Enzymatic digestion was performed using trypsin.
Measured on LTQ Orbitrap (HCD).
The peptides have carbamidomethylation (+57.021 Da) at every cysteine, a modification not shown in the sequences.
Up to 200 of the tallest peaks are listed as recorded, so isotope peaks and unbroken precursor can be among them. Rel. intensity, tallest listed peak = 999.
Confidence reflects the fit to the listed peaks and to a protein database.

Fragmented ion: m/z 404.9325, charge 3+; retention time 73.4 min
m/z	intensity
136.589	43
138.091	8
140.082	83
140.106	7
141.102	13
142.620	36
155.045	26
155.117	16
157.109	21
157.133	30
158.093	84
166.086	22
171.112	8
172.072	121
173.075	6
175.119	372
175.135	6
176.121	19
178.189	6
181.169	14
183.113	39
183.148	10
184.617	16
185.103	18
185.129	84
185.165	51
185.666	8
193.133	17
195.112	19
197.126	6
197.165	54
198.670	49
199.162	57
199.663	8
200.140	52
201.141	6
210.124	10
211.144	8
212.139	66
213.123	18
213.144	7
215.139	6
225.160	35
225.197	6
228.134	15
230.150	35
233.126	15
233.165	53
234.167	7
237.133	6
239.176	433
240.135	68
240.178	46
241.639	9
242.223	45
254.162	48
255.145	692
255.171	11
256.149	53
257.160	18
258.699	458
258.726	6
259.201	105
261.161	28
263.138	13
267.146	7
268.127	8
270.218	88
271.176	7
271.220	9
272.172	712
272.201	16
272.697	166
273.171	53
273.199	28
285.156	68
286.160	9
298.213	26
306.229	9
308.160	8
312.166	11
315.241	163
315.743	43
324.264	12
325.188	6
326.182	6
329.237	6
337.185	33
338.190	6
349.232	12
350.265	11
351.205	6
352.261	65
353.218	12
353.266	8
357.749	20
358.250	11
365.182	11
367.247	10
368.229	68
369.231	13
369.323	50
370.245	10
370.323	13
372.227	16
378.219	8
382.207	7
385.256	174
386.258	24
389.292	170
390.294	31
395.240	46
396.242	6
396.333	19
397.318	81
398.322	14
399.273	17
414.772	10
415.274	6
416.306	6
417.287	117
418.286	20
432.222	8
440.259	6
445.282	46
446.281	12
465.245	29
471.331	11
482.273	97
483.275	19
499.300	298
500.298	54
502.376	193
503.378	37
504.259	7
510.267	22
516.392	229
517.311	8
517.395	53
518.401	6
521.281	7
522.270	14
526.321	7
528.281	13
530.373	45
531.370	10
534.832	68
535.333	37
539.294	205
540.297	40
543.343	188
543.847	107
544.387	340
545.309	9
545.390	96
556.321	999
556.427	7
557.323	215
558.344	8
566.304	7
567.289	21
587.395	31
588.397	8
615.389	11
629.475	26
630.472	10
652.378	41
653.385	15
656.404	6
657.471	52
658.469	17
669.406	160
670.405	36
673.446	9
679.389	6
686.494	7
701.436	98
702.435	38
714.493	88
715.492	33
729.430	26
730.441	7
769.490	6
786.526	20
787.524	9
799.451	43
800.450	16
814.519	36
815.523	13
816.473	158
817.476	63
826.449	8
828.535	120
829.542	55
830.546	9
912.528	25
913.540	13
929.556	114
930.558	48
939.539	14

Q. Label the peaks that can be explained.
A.
mz,ion
175.119,y1 +R
272.172,y2 +P
136.589,y2(2+)
385.256,y3 +L
193.133,y3(2+)
499.300,y4 +N
556.321,y5 +G
669.406,y6 +I
816.473,y7 +F
929.556,y8 +L
543.343,y9(2+) +K[+28.0313]
142.620,b2(2+) +[+28.0313]-VK[+28.0313]
397.318,b3 +L
199.162,b3(2+)
544.387,b4 +F
272.697,b4(2+)
657.471,b5 +I
329.237,b5(2+)
714.493,b6 +G
357.749,b6(2+)
828.535,b7 +N
414.772,b7(2+)
157.109,y1-18
158.093,y1-17
254.162,y2-18
255.145,y2-17
367.247,y3-18
368.229,y3-17
184.617,y3-17(2+)
482.273,y4-17
241.639,y4-17(2+)
539.294,y5-17
652.378,y6-17
799.451,y7-17
912.528,y8-17
534.832,y9-17(2+)
369.323,a3
516.392,a4
629.475,a5
686.494,a6
171.112,IG internal
172.072,GN internal
183.148,LP-28 internal
200.140,NL-28 internal
211.144,LP internal
228.134,NL internal
233.165,LF-28 internal
242.223,K[+28.0313]L-28 internal
261.161,LF internal
270.218,K[+28.0313]L internal
285.156,IGN internal
325.188,NLP internal
382.207,GNLP internal
417.287,K[+28.0313]LF internal
432.222,FIGN internal
530.373,K[+28.0313]LFI internal
173.075,GN internal+i
176.121,y1+i
199.663,b3(2+)+i
201.141,NL-28 internal+i
234.167,LF-28 internal+i
256.149,y2-17+i
271.220,K[+28.0313]L internal+i
273.199,b4(2+)+i
286.160,IGN internal+i
358.250,b6(2+)+i
369.231,y3-17+i
370.323,a3+i
386.258,y3+i
398.322,b3+i
415.274,b7(2+)+i
483.275,y4-17+i
517.395,a4+i
518.401,a4+2i
535.333,y9-17(2+)+i
540.297,y5-17+i
543.847,y9(2+)+i
545.390,b4+i
557.323,y5+i
630.472,a5+i
653.385,y6-17+i
658.469,b5+i
670.405,y6+i
715.492,b6+i
800.450,y7-17+i
817.476,y7+i
829.542,b7+i
830.546,b7+2i
930.558,y8+i

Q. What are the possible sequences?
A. [+28.0313]-VK[+28.0313]LFIGNLPR (90%)

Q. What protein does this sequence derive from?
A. RNA-binding protein 4B (Rbm4b, Q8VE92), residues 2 to 11; number of other genes with the same peptide: 2.

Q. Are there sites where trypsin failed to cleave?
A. Missed cleavages: none.

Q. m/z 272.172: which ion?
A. Peak at m/z 272.172, assigned y2: the last 2 residues (PR), charge 1+.